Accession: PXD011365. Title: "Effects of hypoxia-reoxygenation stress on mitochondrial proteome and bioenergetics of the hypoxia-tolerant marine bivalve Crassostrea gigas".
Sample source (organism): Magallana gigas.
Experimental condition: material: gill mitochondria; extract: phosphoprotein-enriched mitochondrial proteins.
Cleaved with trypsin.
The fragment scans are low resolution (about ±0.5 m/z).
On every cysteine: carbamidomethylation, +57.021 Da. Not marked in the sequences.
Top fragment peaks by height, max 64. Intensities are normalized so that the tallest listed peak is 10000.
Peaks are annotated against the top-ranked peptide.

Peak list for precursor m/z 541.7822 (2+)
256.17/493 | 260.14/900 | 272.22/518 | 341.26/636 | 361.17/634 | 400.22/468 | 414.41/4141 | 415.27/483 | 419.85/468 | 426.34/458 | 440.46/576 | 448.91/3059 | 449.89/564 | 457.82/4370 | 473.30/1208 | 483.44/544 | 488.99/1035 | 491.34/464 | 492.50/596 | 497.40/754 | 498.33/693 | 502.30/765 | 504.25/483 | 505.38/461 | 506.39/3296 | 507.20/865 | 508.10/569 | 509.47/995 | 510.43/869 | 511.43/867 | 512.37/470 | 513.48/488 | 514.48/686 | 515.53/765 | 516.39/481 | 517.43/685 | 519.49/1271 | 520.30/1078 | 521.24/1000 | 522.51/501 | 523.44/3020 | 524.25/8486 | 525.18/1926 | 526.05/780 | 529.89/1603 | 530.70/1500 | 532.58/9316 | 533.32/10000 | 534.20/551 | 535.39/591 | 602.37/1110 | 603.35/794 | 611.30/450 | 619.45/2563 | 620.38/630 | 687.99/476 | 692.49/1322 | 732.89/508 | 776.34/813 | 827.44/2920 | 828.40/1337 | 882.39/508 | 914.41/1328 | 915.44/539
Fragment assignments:
473.30,y4
602.37,y5 +E
827.44,y7 +PQ
414.41,y7^2
914.41,y8 +S
457.82,y8^2
506.39,y9^2 +P
256.17,b3 +APS
532.58,precursor-H2O^2
828.40,y7 13C
915.44,y8 13C
Peptide: APSPQEGIQR (very strong, 98%)
Modifications: none
Chemical formula: C45H75N15O16
Calculated monoisotopic mass: 1081.5516 Da
Error: -1.6 ppm
Intensity explained: 32%
Cleavages seen: 5 of 9
Observed mass: 1081.550 Da
Order not shown by the fragments: P4-Q5, G7-R10